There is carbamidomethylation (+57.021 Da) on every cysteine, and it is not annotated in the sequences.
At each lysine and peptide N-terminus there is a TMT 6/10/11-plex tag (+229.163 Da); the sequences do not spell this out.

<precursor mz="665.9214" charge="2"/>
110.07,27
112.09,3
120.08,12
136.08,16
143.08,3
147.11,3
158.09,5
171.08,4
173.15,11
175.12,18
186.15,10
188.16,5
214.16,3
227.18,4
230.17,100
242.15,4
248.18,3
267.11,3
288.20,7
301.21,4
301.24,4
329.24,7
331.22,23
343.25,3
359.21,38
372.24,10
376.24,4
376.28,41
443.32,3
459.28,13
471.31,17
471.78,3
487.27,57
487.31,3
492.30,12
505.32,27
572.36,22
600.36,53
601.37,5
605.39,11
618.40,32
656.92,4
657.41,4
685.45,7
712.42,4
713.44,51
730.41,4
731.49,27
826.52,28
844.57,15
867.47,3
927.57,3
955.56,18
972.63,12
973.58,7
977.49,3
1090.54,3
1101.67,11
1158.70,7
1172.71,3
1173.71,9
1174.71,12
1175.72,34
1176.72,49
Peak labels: internal QL-28 214.16; internal LL 227.18; tag ion 230.17; internal QL 242.15; a1 331.22; b1 359.21; y1 376.28; a2 459.28; b2 487.27; y2-18 487.31; y2 505.32; a3 572.36; b3 600.36; y3 618.40; precursor-18^2+ 656.92; precursor-17^2+ 657.41; a4 685.45; b4 713.44; y4 731.49; b5 826.52; y5 844.57; a6 927.57; b6 955.56; y6 972.63
Best hit: EQLLLEK 0.99
Modified residues: only the fixed ones
Calculated monoisotopic mass: 1329.8273 Da
Matched intensity: 62%
Bonds covered: 6 of 6
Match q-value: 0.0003
From protein: Claspin (Claspin, Q8IRB5)
Location: 1304-1310
Protein's organism: Drosophila melanogaster
Measured neutral mass: 1329.828 Da
Residues whose order the peaks leave open: none

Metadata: Organism(s): Drosophila melanogaster. Experimental condition: extract: iPOND streptavidin pull-down of EdU-labelled nascent chromatin; multiplexed conditions: EdU pulse and thymidine chase replicates. The protein sample was treated with trypsin for digestion. The technique used to fragment the peptides was HCD.